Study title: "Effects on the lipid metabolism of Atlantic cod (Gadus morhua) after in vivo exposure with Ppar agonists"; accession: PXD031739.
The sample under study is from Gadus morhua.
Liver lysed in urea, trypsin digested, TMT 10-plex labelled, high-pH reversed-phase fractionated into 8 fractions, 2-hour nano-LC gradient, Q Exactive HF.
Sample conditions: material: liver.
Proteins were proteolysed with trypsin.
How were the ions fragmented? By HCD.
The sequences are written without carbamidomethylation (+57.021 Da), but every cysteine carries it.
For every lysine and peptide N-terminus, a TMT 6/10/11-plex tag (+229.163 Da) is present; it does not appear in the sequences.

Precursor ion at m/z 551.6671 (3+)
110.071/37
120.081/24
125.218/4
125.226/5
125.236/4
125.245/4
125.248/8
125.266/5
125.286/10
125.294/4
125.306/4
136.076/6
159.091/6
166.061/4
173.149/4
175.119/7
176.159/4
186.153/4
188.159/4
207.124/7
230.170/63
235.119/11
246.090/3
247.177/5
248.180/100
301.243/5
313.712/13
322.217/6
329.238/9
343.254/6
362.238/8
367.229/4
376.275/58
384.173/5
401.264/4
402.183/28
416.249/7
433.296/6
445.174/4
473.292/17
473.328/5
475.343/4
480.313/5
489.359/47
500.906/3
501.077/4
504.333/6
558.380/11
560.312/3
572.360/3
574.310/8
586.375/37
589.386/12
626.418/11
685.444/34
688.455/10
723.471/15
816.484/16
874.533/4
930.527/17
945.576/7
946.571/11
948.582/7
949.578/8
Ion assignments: 376.275 (y1), 489.359 (y2), 626.418 (y3), 313.712 (y3(2+)), 723.471 (y4), 362.238 (y4(2+)), 329.238 (b1), 473.292 (b3), 586.375 (b4), 685.444 (b5), 816.484 (b6), 930.527 (b7), 574.310 (b9-NH3(2+)), 301.243 (a1), 558.380 (a4), 207.124 (PH-CO internal), 235.119 (PH internal), 246.090 (MN internal), 110.071 (imm(H)), 230.170 (cleaved tag)
Top candidate: VSGIVMNPHIK
Confidence in the match: 99%
Mods: only the fixed ones
Mass error: -3.3 ppm
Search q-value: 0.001
Taxon: Gadus morhua
Measured neutral mass: 1651.979 Da